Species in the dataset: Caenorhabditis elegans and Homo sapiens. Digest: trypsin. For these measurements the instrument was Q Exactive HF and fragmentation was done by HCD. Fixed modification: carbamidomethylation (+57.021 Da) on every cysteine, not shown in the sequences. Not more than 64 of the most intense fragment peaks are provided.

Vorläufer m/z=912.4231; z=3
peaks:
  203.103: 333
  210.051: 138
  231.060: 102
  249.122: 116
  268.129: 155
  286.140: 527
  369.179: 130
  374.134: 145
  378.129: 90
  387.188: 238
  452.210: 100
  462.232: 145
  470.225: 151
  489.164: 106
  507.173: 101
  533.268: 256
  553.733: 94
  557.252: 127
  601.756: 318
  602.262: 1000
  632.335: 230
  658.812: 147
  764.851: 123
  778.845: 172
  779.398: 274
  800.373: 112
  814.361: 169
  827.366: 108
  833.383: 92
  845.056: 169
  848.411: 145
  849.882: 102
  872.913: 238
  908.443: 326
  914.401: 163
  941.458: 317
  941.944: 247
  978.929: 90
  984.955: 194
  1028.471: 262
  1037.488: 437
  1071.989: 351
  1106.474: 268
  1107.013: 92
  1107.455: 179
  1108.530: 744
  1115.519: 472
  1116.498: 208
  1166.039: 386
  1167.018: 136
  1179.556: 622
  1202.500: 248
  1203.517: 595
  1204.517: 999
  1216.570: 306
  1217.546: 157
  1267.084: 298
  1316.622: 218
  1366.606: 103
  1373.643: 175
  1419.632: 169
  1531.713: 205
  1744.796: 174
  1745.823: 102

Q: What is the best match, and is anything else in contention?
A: TTTTTSSSSHGGVSAGHAAEEFVASAER (99%)

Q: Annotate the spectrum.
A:
203.103: b2
286.140: b3-H2O
387.188: b4-H2O
462.232: y4
533.268: y5
632.335: y6
658.812: y12^2
778.845: b17^2
779.398: y7
814.361: b18^2
845.056: y26^3
849.882: b19^2
872.913: y18^2
908.443: y8
914.401: b20^2
941.458: y19^2
978.929: b21^2
984.955: y20^2
1028.471: y21^2
1037.488: y9
1071.989: y22^2
1107.013: y23-NH3^2
1108.530: y10
1115.519: y23^2
1166.039: y24^2
1179.556: y11
1216.570: b26^2
1267.084: y26^2
1316.622: y12
1373.643: y13
1419.632: b16
1531.713: y15
1744.796: y18